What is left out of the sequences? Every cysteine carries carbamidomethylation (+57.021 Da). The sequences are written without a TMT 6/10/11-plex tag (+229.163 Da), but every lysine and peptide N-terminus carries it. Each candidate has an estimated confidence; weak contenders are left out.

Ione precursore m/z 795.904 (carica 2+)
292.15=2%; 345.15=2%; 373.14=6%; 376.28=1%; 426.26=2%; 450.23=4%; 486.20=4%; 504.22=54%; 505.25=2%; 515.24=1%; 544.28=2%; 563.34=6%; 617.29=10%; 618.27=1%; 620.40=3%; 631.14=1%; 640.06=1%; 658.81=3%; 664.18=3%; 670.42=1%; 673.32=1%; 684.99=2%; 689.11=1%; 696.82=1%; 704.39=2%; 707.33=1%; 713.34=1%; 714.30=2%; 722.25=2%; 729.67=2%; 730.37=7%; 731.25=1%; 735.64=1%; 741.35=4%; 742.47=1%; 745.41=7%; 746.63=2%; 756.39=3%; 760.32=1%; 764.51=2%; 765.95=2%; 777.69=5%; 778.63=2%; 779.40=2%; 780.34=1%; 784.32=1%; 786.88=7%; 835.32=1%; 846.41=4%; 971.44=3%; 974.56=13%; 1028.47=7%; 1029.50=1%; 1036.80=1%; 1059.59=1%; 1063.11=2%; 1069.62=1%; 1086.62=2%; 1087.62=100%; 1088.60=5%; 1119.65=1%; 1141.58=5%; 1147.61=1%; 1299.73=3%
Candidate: GYLGPEQLPDCL (99%)
Elemental formula: C68[13C]4H112N15[15N]O22S; Theoretical neutral mass: 1589.7962 Da; Intensity explained: 73%; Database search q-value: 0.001
Labelled peaks:
450.23  b2
486.20  y4-H2O
504.22  y4
505.25  y4 13C
563.34  b3
617.29  y5
618.27  y5 13C
620.40  b4
745.41  y6
786.88  p-H2O²⁺
846.41  b6
971.44  y8
974.56  b7
1028.47  y9
1029.50  y9 13C
1087.62  b8
1088.60  b8 13C
1141.58  y10
1299.73  b10

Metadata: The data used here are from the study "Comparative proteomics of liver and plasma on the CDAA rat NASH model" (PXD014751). The biological material was derived from Rattus norvegicus. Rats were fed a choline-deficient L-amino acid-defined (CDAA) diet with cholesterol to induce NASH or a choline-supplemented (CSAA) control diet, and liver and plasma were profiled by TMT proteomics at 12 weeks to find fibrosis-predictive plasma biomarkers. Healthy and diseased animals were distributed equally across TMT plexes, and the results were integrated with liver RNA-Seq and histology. Conditions of this sample: strain: Han Wistar (RjHan:WI); time: 12 weeks on diet; diet: CDAA and CSAA animals mixed in one TMT plex. Proteins were subjected to digestion with trypsin. Measured on Orbitrap Fusion Lumos (CID). Low-resolution MS/MS; allow 0.5 m/z on fragment masses.